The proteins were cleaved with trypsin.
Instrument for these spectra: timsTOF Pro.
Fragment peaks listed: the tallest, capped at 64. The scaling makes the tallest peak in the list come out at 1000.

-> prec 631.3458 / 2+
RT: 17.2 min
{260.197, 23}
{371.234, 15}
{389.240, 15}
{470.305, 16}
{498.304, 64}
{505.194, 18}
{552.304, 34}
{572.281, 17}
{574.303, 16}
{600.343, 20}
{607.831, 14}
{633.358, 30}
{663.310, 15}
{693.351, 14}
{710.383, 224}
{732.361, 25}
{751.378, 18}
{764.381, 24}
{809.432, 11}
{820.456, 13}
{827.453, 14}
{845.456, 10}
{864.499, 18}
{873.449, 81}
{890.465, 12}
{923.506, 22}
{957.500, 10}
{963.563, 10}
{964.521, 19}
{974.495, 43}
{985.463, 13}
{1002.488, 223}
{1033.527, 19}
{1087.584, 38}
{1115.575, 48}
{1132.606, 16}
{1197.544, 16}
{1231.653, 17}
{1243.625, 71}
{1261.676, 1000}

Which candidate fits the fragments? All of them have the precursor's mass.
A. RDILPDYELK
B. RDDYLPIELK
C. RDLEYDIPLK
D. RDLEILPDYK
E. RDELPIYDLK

Option A: RDILPDYELK. b and y ions with a match: 9 for A, 6 for B, 3 for C, 1 for D and 3 for E.

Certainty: 0.99
Interpreted peaks:
mz,ion
1261.68,precursor
710.38,b6
1002.49,b8
873.45,b7
498.30,b4
1115.58,b9
974.50,a8
1087.58,a9
552.30,y4
764.38,y6
260.20,y2
505.19,internal PDYE
389.24,y3
693.35,b6-NH3
985.46,b8-NH3
845.46,a7